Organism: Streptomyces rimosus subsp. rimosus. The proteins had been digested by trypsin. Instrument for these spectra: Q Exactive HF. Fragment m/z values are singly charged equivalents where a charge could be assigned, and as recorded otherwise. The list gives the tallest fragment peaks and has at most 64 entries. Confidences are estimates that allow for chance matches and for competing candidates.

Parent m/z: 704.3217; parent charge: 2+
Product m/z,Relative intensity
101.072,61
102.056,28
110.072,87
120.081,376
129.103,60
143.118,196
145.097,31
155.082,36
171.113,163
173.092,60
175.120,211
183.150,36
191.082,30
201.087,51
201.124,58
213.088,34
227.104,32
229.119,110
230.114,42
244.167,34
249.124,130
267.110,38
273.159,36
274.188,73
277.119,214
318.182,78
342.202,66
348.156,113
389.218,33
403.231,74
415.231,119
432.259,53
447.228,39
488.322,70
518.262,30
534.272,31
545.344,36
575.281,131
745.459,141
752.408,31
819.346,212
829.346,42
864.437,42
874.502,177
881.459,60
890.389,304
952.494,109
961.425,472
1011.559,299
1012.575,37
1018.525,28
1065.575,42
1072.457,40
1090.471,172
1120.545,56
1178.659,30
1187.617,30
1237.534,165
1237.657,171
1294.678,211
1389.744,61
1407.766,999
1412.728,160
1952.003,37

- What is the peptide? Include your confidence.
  {"AVFEAADEGDEVR": "99%"}

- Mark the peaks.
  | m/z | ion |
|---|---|
| 175.120 | y1+ |
| 274.188 | y2+ |
| 403.231 | y3+ |
| 575.281 | y5+ |
| 819.346 | y7+ |
| 961.425 | y9+ |
| 1090.471 | y10+ |
| 1237.534 | y11+ |
| 171.113 | b2+ |
| 318.182 | b3+ |
| 447.228 | b4+ |
| 518.262 | b5+ |
| 890.389 | b9+ |
| 1072.457 | y10-H2O+ |
| 143.118 | a2+ |
| 348.156 | int. FEA |
| 102.056 | imm. E |
| 120.081 | imm. F |